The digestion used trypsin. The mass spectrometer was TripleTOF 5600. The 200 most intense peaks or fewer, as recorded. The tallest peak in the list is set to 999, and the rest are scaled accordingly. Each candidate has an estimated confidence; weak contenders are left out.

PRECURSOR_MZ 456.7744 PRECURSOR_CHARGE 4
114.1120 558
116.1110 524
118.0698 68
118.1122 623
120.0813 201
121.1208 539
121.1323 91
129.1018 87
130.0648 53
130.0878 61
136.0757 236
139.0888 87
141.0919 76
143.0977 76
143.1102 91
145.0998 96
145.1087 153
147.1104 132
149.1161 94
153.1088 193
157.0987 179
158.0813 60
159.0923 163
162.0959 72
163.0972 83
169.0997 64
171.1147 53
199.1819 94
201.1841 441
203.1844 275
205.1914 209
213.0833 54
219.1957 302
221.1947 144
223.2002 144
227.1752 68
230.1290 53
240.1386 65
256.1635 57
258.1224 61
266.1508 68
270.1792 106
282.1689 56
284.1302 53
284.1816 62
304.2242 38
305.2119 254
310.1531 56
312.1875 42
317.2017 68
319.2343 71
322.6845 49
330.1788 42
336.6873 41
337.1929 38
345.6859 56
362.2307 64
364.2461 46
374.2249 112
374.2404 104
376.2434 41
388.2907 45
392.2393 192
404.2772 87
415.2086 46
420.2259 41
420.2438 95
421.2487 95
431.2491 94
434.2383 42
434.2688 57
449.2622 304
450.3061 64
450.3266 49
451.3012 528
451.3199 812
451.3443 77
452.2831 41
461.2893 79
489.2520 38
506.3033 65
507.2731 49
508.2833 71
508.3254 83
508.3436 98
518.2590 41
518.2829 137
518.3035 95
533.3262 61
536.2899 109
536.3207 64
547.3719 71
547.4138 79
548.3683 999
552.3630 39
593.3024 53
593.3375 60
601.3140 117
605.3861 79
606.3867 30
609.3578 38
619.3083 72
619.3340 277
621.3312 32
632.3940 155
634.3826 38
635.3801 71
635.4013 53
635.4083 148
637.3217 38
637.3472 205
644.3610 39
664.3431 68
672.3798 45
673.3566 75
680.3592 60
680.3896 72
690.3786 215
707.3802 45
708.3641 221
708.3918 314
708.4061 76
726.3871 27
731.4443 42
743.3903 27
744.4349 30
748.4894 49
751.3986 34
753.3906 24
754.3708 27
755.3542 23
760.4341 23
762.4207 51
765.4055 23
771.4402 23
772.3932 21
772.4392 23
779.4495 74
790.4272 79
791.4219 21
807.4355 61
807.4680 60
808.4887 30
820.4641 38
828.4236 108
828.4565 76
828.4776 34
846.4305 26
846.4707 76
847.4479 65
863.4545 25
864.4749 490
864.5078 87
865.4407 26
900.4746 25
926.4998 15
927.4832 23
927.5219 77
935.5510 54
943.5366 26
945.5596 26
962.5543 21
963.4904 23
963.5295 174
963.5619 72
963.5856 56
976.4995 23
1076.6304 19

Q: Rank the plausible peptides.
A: (+304.21)-SGSTAVGVLISPK(+304.21) (90%)

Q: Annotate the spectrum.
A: 114.1120 -> reporter ion, 116.1110 -> reporter ion, 118.1122 -> reporter ion, 121.1208 -> reporter ion, 256.1635 -> internal VGV, 270.1792 -> internal GVL, 305.2119 -> whole tag, 364.2461 -> a1, 392.2393 -> b1, 431.2491 -> b2-H2O, 449.2622 -> b2, 451.3199 -> y1, 452.2831 -> p-H2O^4, 518.2829 -> b3-H2O, 536.2899 -> b3, 548.3683 -> y2, 619.3340 -> b4-H2O, 635.4083 -> y3, 637.3472 -> b4, 680.3896 -> a5, 690.3786 -> b5-H2O, 708.3918 -> b5, 731.4443 -> y4-NH3, 748.4894 -> y4, 779.4495 -> a6, 807.4355 -> b6, 846.4707 -> b7-H2O, 864.4749 -> b7, 963.5295 -> b8, 1076.6304 -> b9

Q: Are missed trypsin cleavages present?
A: There are none.

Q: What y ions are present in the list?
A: y1, y2, y3 and y4.

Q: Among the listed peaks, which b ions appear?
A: b1, b2, b3, b4, b5, b6, b7, b8 and b9.

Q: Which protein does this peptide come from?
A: protein-serine/threonine phosphatase (PPM1B, A0ABI7XXW5), residues 130 to 142.